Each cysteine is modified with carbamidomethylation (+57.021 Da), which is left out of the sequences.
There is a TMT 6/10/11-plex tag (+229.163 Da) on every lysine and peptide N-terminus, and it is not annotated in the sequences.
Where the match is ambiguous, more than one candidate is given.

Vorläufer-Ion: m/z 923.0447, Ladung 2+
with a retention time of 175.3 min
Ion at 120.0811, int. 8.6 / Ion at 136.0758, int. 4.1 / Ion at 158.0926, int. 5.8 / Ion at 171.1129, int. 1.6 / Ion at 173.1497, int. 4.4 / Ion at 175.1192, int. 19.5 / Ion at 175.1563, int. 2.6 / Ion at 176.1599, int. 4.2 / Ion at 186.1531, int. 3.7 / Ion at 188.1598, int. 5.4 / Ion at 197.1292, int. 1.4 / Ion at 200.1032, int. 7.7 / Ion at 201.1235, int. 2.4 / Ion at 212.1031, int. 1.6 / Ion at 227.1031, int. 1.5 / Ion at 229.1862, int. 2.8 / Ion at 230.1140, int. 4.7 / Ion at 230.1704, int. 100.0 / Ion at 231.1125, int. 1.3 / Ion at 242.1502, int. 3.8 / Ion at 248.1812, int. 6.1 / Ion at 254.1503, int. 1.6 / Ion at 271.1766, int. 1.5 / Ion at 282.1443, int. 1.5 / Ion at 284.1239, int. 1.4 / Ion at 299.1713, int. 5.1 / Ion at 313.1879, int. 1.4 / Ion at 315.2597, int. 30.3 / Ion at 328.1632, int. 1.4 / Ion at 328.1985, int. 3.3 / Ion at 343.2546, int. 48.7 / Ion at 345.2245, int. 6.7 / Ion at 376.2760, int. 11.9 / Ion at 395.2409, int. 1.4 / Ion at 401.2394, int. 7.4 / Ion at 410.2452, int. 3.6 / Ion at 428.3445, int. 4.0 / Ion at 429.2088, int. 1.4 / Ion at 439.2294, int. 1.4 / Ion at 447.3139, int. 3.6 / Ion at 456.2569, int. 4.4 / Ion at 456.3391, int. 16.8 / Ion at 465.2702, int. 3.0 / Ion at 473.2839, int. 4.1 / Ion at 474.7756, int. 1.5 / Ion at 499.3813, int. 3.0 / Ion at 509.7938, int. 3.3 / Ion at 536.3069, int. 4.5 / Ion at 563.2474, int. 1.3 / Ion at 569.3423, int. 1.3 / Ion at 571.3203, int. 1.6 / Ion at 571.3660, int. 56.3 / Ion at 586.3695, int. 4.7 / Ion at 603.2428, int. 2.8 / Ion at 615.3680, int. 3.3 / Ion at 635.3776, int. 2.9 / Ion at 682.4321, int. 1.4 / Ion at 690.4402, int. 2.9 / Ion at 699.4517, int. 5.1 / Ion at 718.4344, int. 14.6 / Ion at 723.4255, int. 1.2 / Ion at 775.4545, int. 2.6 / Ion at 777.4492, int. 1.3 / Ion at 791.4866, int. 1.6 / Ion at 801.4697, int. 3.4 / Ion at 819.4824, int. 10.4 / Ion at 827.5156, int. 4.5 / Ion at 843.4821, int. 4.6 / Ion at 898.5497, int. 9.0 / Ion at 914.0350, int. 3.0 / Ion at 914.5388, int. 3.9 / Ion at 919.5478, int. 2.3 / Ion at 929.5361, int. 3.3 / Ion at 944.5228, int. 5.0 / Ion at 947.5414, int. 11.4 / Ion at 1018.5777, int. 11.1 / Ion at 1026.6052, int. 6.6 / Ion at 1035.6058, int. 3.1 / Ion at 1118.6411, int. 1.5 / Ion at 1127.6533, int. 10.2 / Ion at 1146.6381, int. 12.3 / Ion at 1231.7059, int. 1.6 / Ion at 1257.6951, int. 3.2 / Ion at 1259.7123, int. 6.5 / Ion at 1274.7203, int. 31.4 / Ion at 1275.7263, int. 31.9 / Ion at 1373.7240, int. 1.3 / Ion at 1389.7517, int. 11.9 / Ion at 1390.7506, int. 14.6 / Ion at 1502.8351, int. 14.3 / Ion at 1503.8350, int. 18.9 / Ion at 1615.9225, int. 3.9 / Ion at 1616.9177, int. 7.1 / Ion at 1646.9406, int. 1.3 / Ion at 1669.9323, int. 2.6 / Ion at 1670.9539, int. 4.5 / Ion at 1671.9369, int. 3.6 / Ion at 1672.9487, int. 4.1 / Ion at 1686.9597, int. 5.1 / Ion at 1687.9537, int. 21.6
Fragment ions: y1 +R at 175.1192, y3 +GL at 345.2245, y4 +Q at 473.2839, y5 +L at 586.3695, y6 +I at 699.4517, y7 +Q at 827.5156, y8 +A at 898.5497, y9 +Q at 1026.6052, y10 +T at 1127.6533, y11 +F at 1274.7203, y12 +D at 1389.7517, y13 +L at 1502.8351, b1 +L at 343.2546, b2 +L at 456.3391, b3 +D at 571.3660, b4 +F at 718.4344, b5 +T at 819.4824, b6 +Q at 947.5414, b7 +A at 1018.5777, b8 +Q at 1146.6381, b9 +I at 1259.7123, y1-NH3 at 158.0926, y2-NH3 at 271.1766, y3-NH3 at 328.1985, y4-NH3 at 456.2569, y5-NH3 at 569.3423, y6-NH3 at 682.4321, y11-NH3 at 1257.6951, b5-H2O at 801.4697, b6-H2O at 929.5361, a1 at 315.2597, a2 at 428.3445, a4 at 690.4402, a5 at 791.4866, a6 at 919.5478, a8 at 1118.6411, p-H2O(2+) at 914.0350, p-NH3(2+) at 914.5388, int(GL) at 171.1129, int(QA) at 200.1032, int(TQ-H2O) at 212.1031, int(TQ) at 230.1140, int(QI) at 242.1502, int(LQG) at 299.1713, int(AQI) at 313.1879, int(QAQ) at 328.1632, int(TQAQ) at 429.2088, imm F at 120.0811, tag ion at 230.1704, y11 iso1 at 1275.7263, y12 iso1 at 1390.7506, y13 iso1 at 1503.8350
Match: LLDFTQAQILQGLR [secure, 99%]
PTMs: only the fixed ones
Calculated monoisotopic mass: 1844.0723 Da
Intensity explained: 77%
Backbone bonds with an ion: 12 of 13
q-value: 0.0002
Protein: NBAS subunit of NRZ tethering complex (NBAS, A2RRP1)
Species: Homo sapiens
Observed mass: 1844.075 Da

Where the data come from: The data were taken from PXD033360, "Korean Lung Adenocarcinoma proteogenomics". Origin (species): Homo sapiens. The sample: material: lung tissue; clinical group: never-smoker lung adenocarcinoma without EGFR or ALK alteration; extract: tryptic peptides, high-pH reversed-phase fraction, global proteome; fraction: 1. Digested with trypsin. Instrument used: Q Exactive. Fragmentation used: HCD.